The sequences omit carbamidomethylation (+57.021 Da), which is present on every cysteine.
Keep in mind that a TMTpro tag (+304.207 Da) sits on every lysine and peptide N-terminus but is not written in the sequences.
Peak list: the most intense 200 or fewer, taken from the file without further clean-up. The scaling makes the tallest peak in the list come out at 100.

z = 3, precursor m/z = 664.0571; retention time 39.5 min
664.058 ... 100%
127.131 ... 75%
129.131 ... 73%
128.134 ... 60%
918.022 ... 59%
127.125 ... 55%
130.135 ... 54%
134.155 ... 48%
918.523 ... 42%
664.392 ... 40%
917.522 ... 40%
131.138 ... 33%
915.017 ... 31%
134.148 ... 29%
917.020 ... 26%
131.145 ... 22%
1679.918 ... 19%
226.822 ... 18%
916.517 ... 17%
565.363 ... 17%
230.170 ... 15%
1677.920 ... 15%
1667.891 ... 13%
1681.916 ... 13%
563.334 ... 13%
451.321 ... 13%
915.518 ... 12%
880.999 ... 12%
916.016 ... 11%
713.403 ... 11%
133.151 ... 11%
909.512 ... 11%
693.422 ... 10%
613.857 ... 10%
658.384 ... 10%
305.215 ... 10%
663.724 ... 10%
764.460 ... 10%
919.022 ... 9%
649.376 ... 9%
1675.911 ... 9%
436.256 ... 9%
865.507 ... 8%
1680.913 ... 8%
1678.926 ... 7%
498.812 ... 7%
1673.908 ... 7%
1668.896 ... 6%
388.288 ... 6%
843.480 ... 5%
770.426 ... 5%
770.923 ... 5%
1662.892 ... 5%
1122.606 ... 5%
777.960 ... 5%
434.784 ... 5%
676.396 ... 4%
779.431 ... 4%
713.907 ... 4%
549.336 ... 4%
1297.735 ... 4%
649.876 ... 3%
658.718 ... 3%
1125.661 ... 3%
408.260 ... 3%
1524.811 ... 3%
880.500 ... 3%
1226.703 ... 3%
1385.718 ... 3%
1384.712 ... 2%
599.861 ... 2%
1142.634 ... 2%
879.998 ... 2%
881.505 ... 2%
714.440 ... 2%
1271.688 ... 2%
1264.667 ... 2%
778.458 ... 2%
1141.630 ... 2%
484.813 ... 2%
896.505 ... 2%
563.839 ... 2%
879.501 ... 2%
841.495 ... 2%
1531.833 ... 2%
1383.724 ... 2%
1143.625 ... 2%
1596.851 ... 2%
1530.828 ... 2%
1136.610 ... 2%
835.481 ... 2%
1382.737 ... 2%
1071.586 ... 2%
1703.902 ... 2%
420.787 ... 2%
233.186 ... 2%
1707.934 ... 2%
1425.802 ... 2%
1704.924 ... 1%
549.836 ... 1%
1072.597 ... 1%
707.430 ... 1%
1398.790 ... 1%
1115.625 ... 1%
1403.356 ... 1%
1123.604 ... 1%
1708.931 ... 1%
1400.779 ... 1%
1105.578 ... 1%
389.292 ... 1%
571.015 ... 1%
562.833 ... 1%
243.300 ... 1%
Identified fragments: 127.125 reporter; 127.131 reporter; 128.134 reporter; 129.131 reporter; 130.135 reporter; 131.138 reporter; 131.145 reporter; 133.151 reporter; 134.148 reporter; 134.155 reporter; 305.215 tag ion; 408.260 a1; 434.784 b2^2; 436.256 b1; 451.321 y1; 498.812 b3^2; 563.334 b4^2; 563.839 b4^2 iso1; 565.363 y2; 613.857 b5^2; 649.376 b6^2; 649.876 b6^2 iso1; 658.384 precursor-NH3^3; 658.718 precursor-NH3^3 iso1; 664.058 precursor^3; 664.392 precursor^3 iso1; 676.396 y3-NH3; 693.422 y3; 713.403 b7^2; 713.907 b7^2 iso1; 764.460 y4; 770.426 b8^2; 770.923 b8^2 iso1; 777.960 y8^2; 778.458 y8^2 iso1; 865.507 y5; 1105.578 y7-NH3; 1122.606 y7; 1123.604 y7 iso1; 1125.661 b4; 1226.703 b5; 1297.735 b6; 1425.802 b7
Proposed peptide: MKQETAQNK
How sure: confident, 99%
Modified residues: only the fixed ones | Calculated monoisotopic mass: 1989.1499 Da | Explained intensity: 61% | Protein: Ribosomal protein uS12 methylthiotransferase RimO (rimO, Q6MGT1) | Position in protein: 1-9 | Organism: Bdellovibrio bacteriovorus | Order not fixed by the main ion series: none

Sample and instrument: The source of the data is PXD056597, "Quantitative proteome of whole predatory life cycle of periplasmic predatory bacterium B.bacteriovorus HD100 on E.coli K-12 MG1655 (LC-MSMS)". The biological material was derived from Bdellovibrio bacteriovorus HD100. Digested with trypsin. Acquired on Orbitrap Fusion Lumos.